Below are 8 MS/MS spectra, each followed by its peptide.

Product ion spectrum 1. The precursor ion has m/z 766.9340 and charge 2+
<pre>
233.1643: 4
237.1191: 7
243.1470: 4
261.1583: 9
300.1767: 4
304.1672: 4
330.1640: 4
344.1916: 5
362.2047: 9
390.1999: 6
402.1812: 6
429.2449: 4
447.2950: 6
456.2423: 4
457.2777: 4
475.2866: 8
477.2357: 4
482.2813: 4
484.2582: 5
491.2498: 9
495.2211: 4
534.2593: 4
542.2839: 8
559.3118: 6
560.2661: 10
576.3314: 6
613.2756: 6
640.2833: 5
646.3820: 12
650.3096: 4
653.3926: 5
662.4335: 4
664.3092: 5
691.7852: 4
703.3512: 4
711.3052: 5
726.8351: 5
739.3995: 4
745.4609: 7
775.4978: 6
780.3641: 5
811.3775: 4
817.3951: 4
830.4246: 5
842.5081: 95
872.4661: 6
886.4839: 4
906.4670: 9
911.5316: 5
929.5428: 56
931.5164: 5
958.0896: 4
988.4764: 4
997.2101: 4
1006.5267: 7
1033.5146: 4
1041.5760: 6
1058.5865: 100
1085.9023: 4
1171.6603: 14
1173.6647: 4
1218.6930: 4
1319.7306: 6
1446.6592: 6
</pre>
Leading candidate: ITFIESPVSAVITR - 0.90
Share of listed intensity explained: 62% | Source protein: CUB and zona pellucida-like domain-containing protein 1 (Cuzd1, P70412) | Precursor neutral mass: 1531.853 Da
Labelled peaks:
233.16: internal FI-CO
261.16: internal FI
330.16: internal IES
344.19: b3-H2O
362.20: b3
390.20: internal FIE
447.30: a4
457.28: b4-H2O
475.29: b4
477.24: internal FIES
491.25: internal TFIE
646.38: y6
745.46: y7
842.51: y8
911.53: y9-H2O
929.54: y9
1041.58: y10-NH3
1058.59: y10
1171.66: y11

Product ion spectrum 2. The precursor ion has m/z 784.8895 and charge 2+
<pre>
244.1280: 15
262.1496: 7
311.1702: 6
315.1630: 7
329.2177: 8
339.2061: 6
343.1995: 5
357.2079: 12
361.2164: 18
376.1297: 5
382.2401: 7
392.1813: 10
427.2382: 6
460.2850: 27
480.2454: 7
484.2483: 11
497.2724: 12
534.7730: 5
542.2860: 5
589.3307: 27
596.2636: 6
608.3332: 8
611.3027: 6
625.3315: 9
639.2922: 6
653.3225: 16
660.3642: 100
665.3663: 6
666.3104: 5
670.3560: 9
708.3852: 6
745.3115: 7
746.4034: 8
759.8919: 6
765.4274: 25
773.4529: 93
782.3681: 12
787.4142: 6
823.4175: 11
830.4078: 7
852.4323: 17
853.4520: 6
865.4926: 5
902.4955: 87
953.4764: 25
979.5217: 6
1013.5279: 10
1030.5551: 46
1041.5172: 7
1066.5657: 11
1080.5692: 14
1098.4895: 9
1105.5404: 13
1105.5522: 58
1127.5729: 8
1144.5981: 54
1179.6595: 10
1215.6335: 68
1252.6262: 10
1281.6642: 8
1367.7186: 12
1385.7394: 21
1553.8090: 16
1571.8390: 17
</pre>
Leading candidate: C(+57.02)SQLTDVGFTTLAR - 0.90
Share of listed intensity explained: 7% | Source protein: F-box/LRR-repeat protein 20 (Fbxl20, Q9CZV8) | Precursor neutral mass: 1567.764 Da
Labelled peaks:
376.13: b3
460.29: y4
765.43: y7
979.52: y9
1080.57: y10

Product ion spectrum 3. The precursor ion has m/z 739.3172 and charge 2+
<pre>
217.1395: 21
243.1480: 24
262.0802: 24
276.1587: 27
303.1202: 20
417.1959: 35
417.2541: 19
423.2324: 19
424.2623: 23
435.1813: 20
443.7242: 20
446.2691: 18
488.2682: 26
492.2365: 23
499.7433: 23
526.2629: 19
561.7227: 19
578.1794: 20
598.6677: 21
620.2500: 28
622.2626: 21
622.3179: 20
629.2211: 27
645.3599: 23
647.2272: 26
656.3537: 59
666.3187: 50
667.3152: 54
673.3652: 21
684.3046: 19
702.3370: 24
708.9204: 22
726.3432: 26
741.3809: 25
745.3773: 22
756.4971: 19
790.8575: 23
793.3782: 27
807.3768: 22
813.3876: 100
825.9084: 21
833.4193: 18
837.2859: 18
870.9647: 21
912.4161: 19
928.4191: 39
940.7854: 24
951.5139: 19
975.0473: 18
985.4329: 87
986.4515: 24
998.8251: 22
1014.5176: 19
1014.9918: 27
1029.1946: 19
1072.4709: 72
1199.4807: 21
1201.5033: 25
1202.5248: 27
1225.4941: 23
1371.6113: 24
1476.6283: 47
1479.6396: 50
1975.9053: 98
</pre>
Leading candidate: EFESGDFQDFTR - 0.99
Share of listed intensity explained: 22% | Source protein: Synergin gamma (Synrg, Q5SV85) | Precursor neutral mass: 1476.620 Da
Labelled peaks:
423.23: y3
647.23: b6-H2O
666.32: y5
813.39: y6
928.42: y7
985.43: y8
1072.47: y9
1201.50: y10

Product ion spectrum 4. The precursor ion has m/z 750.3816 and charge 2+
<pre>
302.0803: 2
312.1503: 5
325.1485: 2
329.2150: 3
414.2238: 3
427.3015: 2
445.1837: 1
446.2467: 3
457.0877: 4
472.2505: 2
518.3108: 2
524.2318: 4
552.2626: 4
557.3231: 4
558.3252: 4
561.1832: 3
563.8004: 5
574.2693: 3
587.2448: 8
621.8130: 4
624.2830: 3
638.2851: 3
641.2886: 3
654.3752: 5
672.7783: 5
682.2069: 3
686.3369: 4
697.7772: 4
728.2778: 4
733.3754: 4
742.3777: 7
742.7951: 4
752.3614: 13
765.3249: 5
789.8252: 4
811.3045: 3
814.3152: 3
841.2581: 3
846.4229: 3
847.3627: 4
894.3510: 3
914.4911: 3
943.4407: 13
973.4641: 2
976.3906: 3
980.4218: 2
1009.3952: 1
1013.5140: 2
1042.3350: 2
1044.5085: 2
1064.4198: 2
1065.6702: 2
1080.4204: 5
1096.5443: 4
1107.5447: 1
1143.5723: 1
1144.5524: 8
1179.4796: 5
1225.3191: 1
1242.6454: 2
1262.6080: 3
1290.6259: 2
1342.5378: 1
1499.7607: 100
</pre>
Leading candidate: KEVTVEC(+57.02)HIAGTR - 0.90
Share of listed intensity explained: 43% | Source protein: Sodium/potassium-transporting ATPase subunit beta-3 (Atp1b3, P97370) | Precursor neutral mass: 1498.749 Da
Labelled peaks:
329.22: a3
557.32: b5
621.81: y11(2+)
654.38: y6
686.34: y12(2+)
943.44: y8
1096.54: b9
1143.57: y10
1242.65: y11
1499.76: prec

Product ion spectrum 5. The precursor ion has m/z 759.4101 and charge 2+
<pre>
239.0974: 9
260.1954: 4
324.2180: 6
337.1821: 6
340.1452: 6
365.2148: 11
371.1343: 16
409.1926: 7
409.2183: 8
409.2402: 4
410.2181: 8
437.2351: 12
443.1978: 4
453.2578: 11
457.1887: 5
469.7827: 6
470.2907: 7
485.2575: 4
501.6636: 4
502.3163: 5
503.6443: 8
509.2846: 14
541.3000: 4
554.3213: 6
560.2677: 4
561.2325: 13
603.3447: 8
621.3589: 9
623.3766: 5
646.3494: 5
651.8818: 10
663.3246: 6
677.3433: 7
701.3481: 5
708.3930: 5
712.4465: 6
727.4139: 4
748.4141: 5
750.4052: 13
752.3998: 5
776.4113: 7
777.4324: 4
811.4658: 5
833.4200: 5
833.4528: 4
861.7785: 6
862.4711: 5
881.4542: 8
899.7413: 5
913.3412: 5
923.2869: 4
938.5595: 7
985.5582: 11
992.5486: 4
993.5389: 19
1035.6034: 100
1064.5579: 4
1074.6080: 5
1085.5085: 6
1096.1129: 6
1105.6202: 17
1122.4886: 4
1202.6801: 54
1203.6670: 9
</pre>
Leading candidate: TDVPLLEELVSFR - 0.90
Share of listed intensity explained: 18% | Source protein: Izumo sperm-egg fusion protein 2 (Izumo2, Q9DA16) | Precursor neutral mass: 1516.806 Da
Labelled peaks:
409.22: y3
621.36: b6-H2O
750.41: y6
992.55: y8
1105.62: y9
1202.68: y10

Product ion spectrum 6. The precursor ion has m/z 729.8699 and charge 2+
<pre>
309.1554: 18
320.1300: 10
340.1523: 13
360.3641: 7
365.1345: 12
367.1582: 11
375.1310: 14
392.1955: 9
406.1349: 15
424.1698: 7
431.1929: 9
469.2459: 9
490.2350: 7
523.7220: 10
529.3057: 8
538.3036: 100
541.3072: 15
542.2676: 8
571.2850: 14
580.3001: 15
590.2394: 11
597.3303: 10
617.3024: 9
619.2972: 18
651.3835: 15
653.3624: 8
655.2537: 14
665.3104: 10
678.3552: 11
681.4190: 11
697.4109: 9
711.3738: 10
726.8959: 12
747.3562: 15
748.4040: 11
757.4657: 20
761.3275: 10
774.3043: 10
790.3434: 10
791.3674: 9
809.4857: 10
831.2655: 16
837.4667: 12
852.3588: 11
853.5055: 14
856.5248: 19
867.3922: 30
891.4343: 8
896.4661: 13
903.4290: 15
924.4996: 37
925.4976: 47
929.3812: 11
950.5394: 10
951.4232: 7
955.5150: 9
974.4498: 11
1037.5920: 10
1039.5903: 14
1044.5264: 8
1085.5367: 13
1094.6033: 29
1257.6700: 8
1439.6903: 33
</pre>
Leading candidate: SNYGLSWIPFFK - 0.99
Share of listed intensity explained: 25% | Source protein: Spermatogenesis associated 31 subfamily D, member 1C (Spata31d1c, E9QAF1) | Precursor neutral mass: 1457.725 Da
Labelled peaks:
392.20: internal PFF
538.30: y4
651.38: y5
837.47: y6
903.43: b8-H2O
924.50: y7
1037.59: y8
1094.60: y9
1257.67: y10

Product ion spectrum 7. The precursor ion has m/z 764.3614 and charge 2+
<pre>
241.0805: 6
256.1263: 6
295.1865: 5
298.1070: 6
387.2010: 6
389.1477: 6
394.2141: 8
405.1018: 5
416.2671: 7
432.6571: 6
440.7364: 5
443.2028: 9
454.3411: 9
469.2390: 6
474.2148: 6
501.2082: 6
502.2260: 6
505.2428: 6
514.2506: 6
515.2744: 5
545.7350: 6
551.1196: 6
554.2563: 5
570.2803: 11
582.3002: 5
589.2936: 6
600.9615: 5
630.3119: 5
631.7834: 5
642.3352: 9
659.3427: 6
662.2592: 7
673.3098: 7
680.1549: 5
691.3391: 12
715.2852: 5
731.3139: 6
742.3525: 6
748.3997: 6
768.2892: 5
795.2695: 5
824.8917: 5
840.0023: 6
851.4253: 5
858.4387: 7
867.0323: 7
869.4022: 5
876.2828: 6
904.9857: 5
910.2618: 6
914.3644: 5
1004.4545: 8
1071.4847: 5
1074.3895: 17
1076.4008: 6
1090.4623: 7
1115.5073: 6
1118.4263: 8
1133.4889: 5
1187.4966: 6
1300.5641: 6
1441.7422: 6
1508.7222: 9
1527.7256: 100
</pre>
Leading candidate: KVLLC(+57.02)DC(+57.02)DEFTK - 0.90
Share of listed intensity explained: 32% | Source protein: EF-hand domain-containing family member C2 (Efhc2, Q9D485) | Precursor neutral mass: 1526.708 Da
Labelled peaks:
454.34: b4
631.78: b10-H2O(2+)
914.36: y7
1004.45: b8
1074.39: y8
1115.51: b9-H2O
1133.49: b9
1300.56: y10
1527.73: prec

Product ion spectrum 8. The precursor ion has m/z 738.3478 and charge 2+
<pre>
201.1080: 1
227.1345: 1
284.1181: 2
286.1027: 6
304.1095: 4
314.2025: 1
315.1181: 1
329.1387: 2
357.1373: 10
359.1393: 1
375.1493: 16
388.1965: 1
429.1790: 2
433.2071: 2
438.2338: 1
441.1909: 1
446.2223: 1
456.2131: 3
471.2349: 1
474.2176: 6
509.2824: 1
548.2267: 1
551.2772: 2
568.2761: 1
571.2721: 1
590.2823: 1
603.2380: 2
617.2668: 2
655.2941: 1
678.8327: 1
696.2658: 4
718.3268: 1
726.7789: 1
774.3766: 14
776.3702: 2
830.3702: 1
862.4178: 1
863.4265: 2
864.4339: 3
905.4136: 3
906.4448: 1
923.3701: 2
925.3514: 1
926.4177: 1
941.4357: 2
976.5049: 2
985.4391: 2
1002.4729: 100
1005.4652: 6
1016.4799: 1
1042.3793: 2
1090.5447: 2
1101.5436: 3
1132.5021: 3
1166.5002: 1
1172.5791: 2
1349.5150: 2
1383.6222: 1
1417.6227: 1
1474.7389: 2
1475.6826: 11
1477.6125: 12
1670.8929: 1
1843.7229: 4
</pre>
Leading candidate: SDTAVPMPLMEER - 0.99
Share of listed intensity explained: 67% | Source protein: Queuosine 5'-phosphate N-glycosylase/hydrolase (QNG1, G3X8U3) | Precursor neutral mass: 1474.681 Da
Labelled peaks:
286.10: b3-H2O
304.11: b3
357.14: b4-H2O
375.15: b4
433.21: y3
446.22: a5
456.21: b5-H2O
474.22: b5
551.28: y9(2+)
571.27: b6
774.38: y6
905.41: y7
985.44: y8-NH3
1002.47: y8
1101.54: y9
1172.58: y10
1475.68: prec

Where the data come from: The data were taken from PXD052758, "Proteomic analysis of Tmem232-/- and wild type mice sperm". Taxonomy: Mus musculus. The enzyme used for digestion was trypsin. MS used: timsTOF Pro. These are deconvoluted peaks, so an ion of higher charge, the precursor included, can appear at its 1+ m/z.